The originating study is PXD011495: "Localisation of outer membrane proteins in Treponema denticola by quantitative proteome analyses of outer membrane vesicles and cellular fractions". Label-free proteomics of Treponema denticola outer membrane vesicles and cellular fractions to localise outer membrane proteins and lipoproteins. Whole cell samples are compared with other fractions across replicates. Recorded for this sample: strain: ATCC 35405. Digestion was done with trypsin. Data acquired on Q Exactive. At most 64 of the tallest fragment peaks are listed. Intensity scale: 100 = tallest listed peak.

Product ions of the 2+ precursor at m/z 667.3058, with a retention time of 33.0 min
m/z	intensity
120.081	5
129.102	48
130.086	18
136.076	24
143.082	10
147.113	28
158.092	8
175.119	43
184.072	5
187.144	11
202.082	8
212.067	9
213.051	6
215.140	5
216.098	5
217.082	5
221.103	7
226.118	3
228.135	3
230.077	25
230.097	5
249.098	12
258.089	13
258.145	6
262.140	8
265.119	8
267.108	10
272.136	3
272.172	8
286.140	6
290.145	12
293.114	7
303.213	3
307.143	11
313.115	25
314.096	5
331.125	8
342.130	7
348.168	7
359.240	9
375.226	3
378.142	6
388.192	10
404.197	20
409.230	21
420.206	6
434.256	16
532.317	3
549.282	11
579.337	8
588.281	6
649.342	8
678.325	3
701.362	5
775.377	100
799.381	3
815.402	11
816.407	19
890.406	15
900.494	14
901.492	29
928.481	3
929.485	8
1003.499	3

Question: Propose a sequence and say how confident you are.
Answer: NDTIDPEDMKR
Match probability: 99%

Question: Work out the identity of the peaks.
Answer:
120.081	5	?
129.102	48	?
130.086	18	?
136.076	24	?
143.082	10	?
147.113	28	?
158.092	8	y(1)-NH3
175.119	43	y(1)
184.072	5	?
187.144	11	?
202.082	8	a(2)
212.067	9	b(2)-H2O
213.051	6	b(2)-NH3
215.140	5	?
216.098	5	?
217.082	5	?
221.103	7	?
226.118	3	?
228.135	3	?
230.077	25	b(2)
230.097	5	?
249.098	12	?
258.089	13	?
258.145	6	?
262.140	8	?
265.119	8	?
267.108	10	?
272.136	3	?
272.172	8	?
286.140	6	?
290.145	12	?
293.114	7	?
303.213	3	y(2)
307.143	11	?
313.115	25	b(3)-H2O
314.096	5	b(3)-NH3
331.125	8	b(3)
342.130	7	internal-DPE
348.168	7	?
359.240	9	?
375.226	3	?
378.142	6	?
388.192	10	y(6)++
404.197	20	?
409.230	21	?
420.206	6	?
434.256	16	y(3)
532.317	3	?
549.282	11	y(4)
579.337	8	?
588.281	6	?
649.342	8	?
678.325	3	y(5)
701.362	5	?
775.377	100	y(6)
799.381	3	?
815.402	11	?
816.407	19	?
890.406	15	y(7)
900.494	14	?
901.492	29	?
928.481	3	?
929.485	8	?
1003.499	3	?

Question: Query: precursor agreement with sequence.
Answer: The expected m/z is 667.3063, making the error -0.7 ppm.

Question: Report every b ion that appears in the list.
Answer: b2 and b3.